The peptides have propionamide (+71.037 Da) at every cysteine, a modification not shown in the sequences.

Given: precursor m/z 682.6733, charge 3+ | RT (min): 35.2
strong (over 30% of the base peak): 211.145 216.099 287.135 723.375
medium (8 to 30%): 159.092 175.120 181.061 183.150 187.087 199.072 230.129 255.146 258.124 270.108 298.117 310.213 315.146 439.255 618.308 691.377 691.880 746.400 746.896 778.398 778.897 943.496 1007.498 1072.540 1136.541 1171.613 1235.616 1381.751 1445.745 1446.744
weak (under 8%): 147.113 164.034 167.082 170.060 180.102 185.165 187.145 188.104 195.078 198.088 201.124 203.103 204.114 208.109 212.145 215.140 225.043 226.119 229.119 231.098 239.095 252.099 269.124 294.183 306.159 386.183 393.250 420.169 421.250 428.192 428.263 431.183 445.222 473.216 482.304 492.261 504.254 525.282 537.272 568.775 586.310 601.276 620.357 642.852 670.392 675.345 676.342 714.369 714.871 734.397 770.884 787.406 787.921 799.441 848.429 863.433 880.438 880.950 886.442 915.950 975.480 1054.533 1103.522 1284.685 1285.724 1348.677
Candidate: SQAWQPLVEGSENKGM[+15.9949]LR
ID confidence: strong, 90%
Close rivals: -
PTMs: oxidation on M16 | Formula: C87H140N26O29S | Precursor mass error: -1.0 ppm | Explained intensity: 75% | Bonds covered: 13 of 17 | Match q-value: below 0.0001 | Order not shown by the fragments: S1-Q2, G10-S11, G15-L17
What each peak is:
159.092: Imm-W
175.120: y1
183.150: PL-CO internal
188.104: a2
198.088: b2-H2O
199.072: b2-NH3
201.124: VE-CO internal
211.145: PL internal
216.099: b2
226.119: QP internal
229.119: VE internal
230.129: AW-CO internal
258.124: AW internal
269.124: b3-H2O
270.108: b3-NH3
287.135: b3
310.213: PLV internal
315.146: WQ internal
386.183: QAW internal
428.263: y4-CH4SO
439.255: PLVE internal
445.222: a4
473.216: b4
492.261: y4
504.254: y9++
525.282: WQPL internal
568.775: y10++
586.310: y11-CH4SO++
601.276: b5
618.308: y11++
620.357: y5
691.377: y13-CH4SO++
691.880: y13-CH4SO++ iso1
714.369: y13-H2O++
714.871: y13-NH3++
723.375: y13++
734.397: y6
778.398: y14-H2O++
778.897: y14-NH3++
787.406: y14++
799.441: y7-CH4SO
863.433: y7
880.438: y15++
943.496: y9-CH4SO
1007.498: y9
1072.540: y10-CH4SO
1136.541: y10
1171.613: y11-CH4SO
1235.616: y11
1348.677: y12
1381.751: y13-CH4SO
1445.745: y13
1446.744: y13 iso1

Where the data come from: The sample was sourced from Homo sapiens. Recorded for this sample: material: primary hepatic stellate cells; treatment: vehicle (PBS); time: 1 h; extract: anti-His tag co-immunoprecipitation. Enzymatic digestion was performed using trypsin. The mass spectrometer used was Orbitrap Fusion, with HCD as the fragmentation method.